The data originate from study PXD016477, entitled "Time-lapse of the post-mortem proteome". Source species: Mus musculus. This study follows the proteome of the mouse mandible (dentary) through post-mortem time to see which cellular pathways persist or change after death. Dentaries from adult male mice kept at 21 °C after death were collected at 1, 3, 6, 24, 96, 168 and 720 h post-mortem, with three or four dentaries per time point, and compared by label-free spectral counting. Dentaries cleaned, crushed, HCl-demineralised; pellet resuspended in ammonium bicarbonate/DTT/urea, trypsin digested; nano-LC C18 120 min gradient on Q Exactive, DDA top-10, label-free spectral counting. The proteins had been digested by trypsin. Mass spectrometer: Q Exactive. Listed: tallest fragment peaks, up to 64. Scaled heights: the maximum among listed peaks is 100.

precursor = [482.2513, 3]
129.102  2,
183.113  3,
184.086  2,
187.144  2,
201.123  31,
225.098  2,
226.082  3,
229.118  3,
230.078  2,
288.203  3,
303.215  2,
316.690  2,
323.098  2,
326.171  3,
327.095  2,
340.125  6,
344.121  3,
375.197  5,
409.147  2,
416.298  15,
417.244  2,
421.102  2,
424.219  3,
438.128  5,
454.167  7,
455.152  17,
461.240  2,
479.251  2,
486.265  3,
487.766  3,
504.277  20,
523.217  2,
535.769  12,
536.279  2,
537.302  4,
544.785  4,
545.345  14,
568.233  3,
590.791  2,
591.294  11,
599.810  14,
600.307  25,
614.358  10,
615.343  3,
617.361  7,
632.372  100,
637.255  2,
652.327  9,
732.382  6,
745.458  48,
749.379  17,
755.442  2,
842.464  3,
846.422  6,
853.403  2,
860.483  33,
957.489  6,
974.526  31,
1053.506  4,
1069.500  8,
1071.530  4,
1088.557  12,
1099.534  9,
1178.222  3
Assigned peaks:
- y5, 632.372
- y6, 745.458
- y7, 860.483
- a2, 201.123
- y8, 974.526
- y10-NH3(2+), 600.307
- y3, 416.298
- y10-H2O(2+), 599.810
- y4, 545.345
- y5-H2O, 614.358
- y9(2+), 544.785
- y5-NH3, 615.343
- internal-SELR, 486.265
- internal-NND, 344.121
- y8(2+), 487.766
- b2, 229.118
- b5-NH3, 568.233
- y2, 303.215
- y1-H2O, 129.102
- internal-ND, 230.078
- y9-NH3(2+), 536.279
- y5(2+), 316.690
- y8-NH3(2+), 479.251
Peptide: DLQNNDISELRK
Confidence: 0.99
Mass error: +0.2 ppm; Share of listed intensity explained: 61%; Bond coverage: 9 of 11; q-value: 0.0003; From protein: Biglycan (Bgn, P28653); Protein's organism: Mus musculus; Observed mass: 1443.732 Da; Cleavage: one end was not made by the enzyme; Stretches of unproven order: D1-L2, R11-K12